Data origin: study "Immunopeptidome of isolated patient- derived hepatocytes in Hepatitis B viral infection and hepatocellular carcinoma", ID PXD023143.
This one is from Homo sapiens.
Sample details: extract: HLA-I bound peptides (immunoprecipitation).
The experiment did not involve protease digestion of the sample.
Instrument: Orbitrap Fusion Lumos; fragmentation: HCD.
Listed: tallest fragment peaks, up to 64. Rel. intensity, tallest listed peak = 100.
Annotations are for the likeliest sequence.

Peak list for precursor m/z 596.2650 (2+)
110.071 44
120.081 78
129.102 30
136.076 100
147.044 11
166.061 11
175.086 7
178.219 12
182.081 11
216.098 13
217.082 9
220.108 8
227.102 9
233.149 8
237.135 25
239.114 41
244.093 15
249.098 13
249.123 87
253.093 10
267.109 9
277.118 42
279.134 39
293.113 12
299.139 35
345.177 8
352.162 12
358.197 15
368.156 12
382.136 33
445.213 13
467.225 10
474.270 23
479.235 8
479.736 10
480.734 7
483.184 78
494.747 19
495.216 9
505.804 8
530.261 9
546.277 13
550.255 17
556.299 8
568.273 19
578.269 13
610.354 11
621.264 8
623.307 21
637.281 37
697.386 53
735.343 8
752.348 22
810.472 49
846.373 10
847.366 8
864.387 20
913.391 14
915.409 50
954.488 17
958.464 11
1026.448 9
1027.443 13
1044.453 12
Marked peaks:
mz,ion
136.076,immonium Y
249.123,a2+
120.081,immonium F
915.409,y7+
277.118,b2+
279.134,y2+
752.348,y6+
623.307,y5+
550.255,internal-EYEK
913.391,b7+
1044.453,y8+
182.081,y1+
1026.448,y8-H2O+
495.216,y4+
345.177,internal-KES
Proposed sequence: FEYEKESPY (confidence 99%)
PTMs: none
Monoisotopic mass: 1190.5132 Da
Explained intensity: 37%
Backbone bonds with an ion: 7 of 8
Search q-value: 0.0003
Protein match: Tight junction protein 1 (TJP1, Q07157)
Position in protein: 525-533
Organism: Homo sapiens